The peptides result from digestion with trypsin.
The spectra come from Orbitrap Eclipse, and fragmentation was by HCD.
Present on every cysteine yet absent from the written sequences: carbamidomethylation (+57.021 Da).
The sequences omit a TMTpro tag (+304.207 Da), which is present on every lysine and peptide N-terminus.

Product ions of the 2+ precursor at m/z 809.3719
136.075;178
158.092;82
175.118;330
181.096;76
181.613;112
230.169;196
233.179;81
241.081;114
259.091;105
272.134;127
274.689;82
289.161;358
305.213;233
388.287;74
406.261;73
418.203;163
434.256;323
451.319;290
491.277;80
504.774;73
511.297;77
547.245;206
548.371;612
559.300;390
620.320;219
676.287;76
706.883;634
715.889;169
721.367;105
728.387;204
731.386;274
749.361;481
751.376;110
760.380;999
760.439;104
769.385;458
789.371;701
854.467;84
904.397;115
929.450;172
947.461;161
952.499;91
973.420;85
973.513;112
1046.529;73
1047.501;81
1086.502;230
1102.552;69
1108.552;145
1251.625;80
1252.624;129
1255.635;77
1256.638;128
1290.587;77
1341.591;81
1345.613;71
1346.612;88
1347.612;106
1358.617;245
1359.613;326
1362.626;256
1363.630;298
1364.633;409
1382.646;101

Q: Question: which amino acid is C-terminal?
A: Arginine (R).

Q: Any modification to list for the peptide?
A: Yes, this peptide carries phosphorylation on S3.

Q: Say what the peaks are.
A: {"175.118": "y1", "289.161": "y2", "418.203": "y3", "547.245": "y4", "676.287": "y5", "789.371": "y6", "904.397": "y7", "434.256": "b1", "158.092": "y1-NH3", "272.134": "y2-NH3", "973.420": "y8-H3PO4", "1086.502": "y9-H3PO4", "731.386": "b4-H3PO4", "973.513": "b6-H3PO4", "1102.552": "b7-H3PO4", "406.261": "a1", "760.380": "p-H3PO4 2+", "305.213": "tag ion"}

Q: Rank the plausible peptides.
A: ELS(ph)DLEEENR (prob. 99%)